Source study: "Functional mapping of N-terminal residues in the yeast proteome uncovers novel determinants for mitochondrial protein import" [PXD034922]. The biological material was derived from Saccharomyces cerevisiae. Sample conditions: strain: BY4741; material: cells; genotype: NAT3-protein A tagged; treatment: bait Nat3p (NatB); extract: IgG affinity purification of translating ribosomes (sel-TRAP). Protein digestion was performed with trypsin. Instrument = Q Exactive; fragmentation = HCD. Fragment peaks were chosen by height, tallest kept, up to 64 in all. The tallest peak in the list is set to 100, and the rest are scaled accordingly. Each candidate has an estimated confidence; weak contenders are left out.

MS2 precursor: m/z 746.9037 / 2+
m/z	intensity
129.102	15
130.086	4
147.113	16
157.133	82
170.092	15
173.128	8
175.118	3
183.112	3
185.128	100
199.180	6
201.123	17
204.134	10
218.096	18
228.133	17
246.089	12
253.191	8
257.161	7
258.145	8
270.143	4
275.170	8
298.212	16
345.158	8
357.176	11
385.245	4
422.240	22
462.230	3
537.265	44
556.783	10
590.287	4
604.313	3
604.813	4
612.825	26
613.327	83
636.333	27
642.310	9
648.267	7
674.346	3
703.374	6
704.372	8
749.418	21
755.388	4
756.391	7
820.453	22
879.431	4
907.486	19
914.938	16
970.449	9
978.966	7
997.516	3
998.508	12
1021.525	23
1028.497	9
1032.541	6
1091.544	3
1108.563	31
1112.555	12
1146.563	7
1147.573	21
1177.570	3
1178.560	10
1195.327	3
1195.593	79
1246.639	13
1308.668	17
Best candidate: ALISSNSALVDFQK (near certain)
PTMs: none
Monoisotopic mass: 1491.7933 Da
Bonds covered: 12 of 13
Precursor neutral mass: 1491.793 Da
Stretches of unproven order: A1-L2
Assigned peaks: 129.10 (y1-H2O), 130.09 (y1-NH3), 147.11 (y1), 157.13 (a2), 173.13 (int(IS-CO)), 183.11 (int(IS-H2O)), 185.13 (b2), 201.12 (int(IS)), 257.16 (y2-H2O), 258.15 (y2-NH3), 275.17 (y2), 298.21 (b3), 385.25 (b4), 422.24 (y3), 537.27 (y4), 636.33 (y5), 749.42 (y6), 820.45 (y7), 907.49 (y8), 1021.53 (y9), 1091.54 (y10-NH3), 1108.56 (y10), 1178.56 (y11-NH3), 1195.59 (y11), 1308.67 (y12)